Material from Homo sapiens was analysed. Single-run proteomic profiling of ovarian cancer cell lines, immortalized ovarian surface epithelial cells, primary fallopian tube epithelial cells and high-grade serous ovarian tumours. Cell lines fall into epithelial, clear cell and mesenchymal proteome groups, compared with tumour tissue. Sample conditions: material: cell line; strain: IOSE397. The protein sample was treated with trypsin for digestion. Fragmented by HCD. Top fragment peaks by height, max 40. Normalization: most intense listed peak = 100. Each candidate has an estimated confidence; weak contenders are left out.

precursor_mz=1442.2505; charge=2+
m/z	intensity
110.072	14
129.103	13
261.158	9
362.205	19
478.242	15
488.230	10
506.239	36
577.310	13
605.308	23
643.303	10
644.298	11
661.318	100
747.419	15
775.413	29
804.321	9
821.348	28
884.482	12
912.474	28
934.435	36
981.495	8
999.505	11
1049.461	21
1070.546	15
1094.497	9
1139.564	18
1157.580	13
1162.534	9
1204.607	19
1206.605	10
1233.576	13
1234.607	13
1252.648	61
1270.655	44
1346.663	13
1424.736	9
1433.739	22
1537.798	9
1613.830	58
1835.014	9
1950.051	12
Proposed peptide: (-17.03)-QVASHVGLHSASIPGILALDLC(+57.02)PSDTNK - 99%
Modified residues: cyclisation to pyroglutamate on the N-terminus and carbamidomethylation on C22
Molecular formula: C125H203N35O41S
Error: +9.3 ppm
Backbone bonds with an ion: 18 of 27
From protein: Pre-mRNA-processing factor 19 (PRPF19, Q9UMS4)
Annotated peaks: 110.072 = imm(H) | 129.103 = y1-H2O | 261.158 = y2 | 362.205 = y3 | 478.242 = a5 | 488.230 = b5-H2O | 506.239 = b5 | 577.310 = a6 | 605.308 = b6 | 643.303 = y6-H2O | 644.298 = y6-NH3 | 661.318 = y6 | 747.419 = a8 | 775.413 = b8 | 804.321 = y7-NH3 | 821.348 = y7 | 884.482 = a9 | 912.474 = b9 | 934.435 = y8 | 981.495 = b10-H2O | 999.505 = b10 | 1049.461 = y9 | 1070.546 = b11 | 1139.564 = b12-H2O | 1157.580 = b12 | 1162.534 = y10 | 1233.576 = y11 | 1252.648 = b13-H2O | 1270.655 = b13 | 1346.663 = y12 | 1424.736 = b15 | 1433.739 = precursor-NH3++ | 1537.798 = b16 | 1613.830 = y15 | 1835.014 = b19 | 1950.051 = b20